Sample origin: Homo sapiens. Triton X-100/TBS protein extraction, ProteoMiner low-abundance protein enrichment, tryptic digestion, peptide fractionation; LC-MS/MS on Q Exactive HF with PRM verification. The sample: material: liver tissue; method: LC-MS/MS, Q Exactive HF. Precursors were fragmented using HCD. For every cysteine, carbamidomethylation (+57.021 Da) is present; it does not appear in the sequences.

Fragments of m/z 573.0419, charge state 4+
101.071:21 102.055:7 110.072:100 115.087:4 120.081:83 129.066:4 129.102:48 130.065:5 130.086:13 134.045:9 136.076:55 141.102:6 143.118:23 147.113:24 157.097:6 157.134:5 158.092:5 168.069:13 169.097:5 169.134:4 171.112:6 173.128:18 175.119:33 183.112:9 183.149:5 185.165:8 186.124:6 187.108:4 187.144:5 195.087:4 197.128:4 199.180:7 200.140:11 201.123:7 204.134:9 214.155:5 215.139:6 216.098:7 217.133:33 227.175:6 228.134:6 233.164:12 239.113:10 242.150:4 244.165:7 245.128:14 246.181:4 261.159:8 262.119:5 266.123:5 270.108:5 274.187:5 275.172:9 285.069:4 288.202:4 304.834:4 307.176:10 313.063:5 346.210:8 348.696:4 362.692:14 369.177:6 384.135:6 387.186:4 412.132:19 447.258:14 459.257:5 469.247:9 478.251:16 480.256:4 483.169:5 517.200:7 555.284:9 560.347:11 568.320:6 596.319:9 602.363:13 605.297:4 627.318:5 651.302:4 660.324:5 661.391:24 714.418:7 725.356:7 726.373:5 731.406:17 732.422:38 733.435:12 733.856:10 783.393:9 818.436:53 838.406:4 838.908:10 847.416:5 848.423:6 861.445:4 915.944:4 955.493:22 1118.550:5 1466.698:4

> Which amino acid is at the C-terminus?
It is arginine (R).

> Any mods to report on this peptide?
No modifications to list.

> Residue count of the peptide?
Peptide length = 19 residues.

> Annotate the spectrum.
101.071 → immonium Q
102.055 → immonium E
110.072 → immonium H
120.081 → immonium F
136.076 → immonium Y
158.092 → y1-17
175.119 → y1
187.144 → LT-28 internal
197.128 → LT-18 internal
200.140 → QV-28 internal
215.139 → LT internal
216.098 → TN internal
217.133 → a2
228.134 → QV internal
233.164 → FL-28 internal
239.113 → TH internal
245.128 → b2
261.159 → FL internal
262.119 → FN internal
266.123 → HQ internal
274.187 → y2
362.692 → b6^2
459.257 → b4
469.247 → y8-18^2
478.251 → y8^2
480.256 → LTHQ internal
517.200 → YHSE internal
568.320 → a5
596.319 → b5
602.363 → y5
660.324 → y11^2
731.406 → y6
733.856 → y12^2
783.393 → y13^2
818.436 → y7
838.406 → y14-18^2
838.908 → y14-17^2
847.416 → y14^2
915.944 → y15^2
955.493 → y8
1118.550 → y9
1466.698 → y12

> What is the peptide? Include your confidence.
PFLTHQVFNSYHSETNIVR, 99%

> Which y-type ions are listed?
y1, y2, y5, y6, y7, y8, y9, y11, y12, y13, y14 and y15.

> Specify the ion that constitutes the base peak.
Peak at m/z 110.072, assigned immonium H: the immonium ion of histidine.